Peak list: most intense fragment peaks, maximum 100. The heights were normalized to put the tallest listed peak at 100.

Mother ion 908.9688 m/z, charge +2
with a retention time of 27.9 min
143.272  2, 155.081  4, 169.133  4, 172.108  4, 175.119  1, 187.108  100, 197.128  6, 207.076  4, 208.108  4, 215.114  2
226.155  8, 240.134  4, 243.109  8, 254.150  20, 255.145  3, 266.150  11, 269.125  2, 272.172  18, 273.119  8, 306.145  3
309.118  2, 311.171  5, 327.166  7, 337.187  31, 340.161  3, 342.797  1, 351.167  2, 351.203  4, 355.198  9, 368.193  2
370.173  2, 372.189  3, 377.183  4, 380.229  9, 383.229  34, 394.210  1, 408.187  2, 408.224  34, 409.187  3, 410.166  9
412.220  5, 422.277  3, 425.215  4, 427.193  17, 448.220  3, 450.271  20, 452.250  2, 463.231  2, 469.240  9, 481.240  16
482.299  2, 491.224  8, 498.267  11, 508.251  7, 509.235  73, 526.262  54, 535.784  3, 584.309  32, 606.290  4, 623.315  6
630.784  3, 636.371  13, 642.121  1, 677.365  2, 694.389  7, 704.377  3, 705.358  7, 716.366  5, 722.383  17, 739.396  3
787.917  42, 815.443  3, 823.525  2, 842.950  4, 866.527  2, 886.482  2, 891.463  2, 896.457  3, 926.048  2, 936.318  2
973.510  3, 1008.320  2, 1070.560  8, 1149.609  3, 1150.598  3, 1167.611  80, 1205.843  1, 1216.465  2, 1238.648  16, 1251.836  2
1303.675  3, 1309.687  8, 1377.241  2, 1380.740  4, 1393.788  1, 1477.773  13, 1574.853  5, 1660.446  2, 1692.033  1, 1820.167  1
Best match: (carb)-AQPPAAAPPSAVGSSAAAPR
How sure: very strong, 99%
Runners-up: none found
Monoisotopic mass: 1815.9228 Da
Cleavages seen: 12 of 19
Residues whose order the peaks leave open: A1-Q2, P4-A5, G13-A18
Peak annotations:
175.119: y1
272.172: y2
716.366: y8
815.443: y9
886.482: y10
973.510: y11
1070.560: y12
535.784: y12^2+
1167.611: y13
584.309: y13^2+
1238.648: y14
1309.687: y15
1477.773: y17
739.396: y17^2+
787.917: y18^2+
243.109: b2
340.161: b3
508.251: b5
255.145: y2-17
1149.609: y13-18
842.950: y19-18^2+
491.224: b5-17
215.114: a2
240.134: int. PAA
266.150: int. PPA
311.171: int. PAAA
337.187: int. PPAA
355.198: int. PSAV
394.210: int. QPPA
408.224: int. PPAAA
412.220: int. PSAVG
452.250: int. PPSAV

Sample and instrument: The origin of the sample is Homo sapiens. The sample: clinical group: histologically normal; time: adult; material: monocytes; extract: basic reversed-phase peptide fractionation; method: basic reversed-phase fractionation, LTQ Orbitrap Elite; fraction: 21. Precursor fragmentation: HCD.